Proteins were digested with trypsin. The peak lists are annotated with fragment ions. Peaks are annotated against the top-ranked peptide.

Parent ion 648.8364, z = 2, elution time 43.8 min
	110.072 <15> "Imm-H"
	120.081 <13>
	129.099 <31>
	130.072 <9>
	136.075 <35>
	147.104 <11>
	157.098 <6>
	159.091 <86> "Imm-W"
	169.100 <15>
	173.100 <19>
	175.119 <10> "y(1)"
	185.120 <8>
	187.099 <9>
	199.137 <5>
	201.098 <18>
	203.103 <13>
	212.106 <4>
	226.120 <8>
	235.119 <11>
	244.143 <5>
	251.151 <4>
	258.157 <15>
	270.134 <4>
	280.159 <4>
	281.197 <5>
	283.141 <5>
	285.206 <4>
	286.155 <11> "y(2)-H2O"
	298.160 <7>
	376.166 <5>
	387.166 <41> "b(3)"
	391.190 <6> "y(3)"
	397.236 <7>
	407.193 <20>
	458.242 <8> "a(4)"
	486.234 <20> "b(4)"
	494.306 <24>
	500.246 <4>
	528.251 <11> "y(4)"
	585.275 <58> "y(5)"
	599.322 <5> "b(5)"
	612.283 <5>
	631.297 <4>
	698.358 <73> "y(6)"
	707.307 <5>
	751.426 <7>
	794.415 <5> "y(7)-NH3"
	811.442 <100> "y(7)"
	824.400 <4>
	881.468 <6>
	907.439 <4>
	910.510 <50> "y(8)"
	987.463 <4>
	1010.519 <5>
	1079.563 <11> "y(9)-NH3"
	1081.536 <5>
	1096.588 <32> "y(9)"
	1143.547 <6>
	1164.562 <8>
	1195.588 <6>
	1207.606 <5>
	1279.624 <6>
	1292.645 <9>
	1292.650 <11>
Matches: {"AEWVILGHSER": "99%"}
PTMs: none
Chemical formula: C58H89N17O17
Intensity explained: 56%
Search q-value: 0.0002
Cleavage: one end was not made by the enzyme